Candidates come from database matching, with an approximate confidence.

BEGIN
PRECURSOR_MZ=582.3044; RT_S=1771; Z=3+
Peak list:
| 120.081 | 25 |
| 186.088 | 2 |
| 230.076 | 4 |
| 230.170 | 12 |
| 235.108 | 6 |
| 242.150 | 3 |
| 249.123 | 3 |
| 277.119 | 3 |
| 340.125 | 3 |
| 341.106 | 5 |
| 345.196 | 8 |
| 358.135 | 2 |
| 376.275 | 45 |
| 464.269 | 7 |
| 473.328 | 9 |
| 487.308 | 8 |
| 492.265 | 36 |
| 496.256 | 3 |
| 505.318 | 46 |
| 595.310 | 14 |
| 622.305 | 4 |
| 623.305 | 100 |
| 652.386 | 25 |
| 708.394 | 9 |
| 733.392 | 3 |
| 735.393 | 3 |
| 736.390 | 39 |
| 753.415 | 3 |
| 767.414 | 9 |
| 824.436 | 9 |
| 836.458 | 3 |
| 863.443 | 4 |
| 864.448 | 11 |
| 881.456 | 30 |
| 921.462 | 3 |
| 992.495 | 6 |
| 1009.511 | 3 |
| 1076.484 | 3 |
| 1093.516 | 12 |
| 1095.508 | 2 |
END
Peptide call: (tmt)-DFMIQGGDFEK(tmt) (99%)
Chemical formula: C73[13C]8H123N15[15N]2O23S
Calculated mass: 1743.8908 Da
Precursor error: +0.4 ppm
Taxon: Arabidopsis thaliana
Order not shown by the fragments: none
Interpreted peaks: b3 at 623.305, y2 at 505.318, y1 at 376.275, b4 at 736.390, b2 at 492.265, y6 at 881.456, imm(F) at 120.081, y3 at 652.386, a3 at 595.310, cleaved tag at 230.170, b8 at 1093.516, b5 at 864.448, a4 at 708.394, y5 at 824.436, y4 at 767.414, b1 at 345.196, y2-H2O at 487.308, a2 at 464.269, y7-NH3 at 992.495, internal-GGD at 230.076, y6-H2O at 863.443, b8-NH3 at 1076.484, y7-H2O^2 at 496.256, internal-IQ at 242.150, internal-FE at 277.119, a5 at 836.458, b6 at 921.462, y7 at 1009.511, internal-FE-CO at 249.123, internal-QG at 186.088, internal-QGGD at 358.135

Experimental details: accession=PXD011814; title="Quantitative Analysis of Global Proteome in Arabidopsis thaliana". Sample origin: Arabidopsis thaliana. Protease for the digest: trypsin. The measurements used Q Exactive as the mass spectrometer and HCD for fragmentation.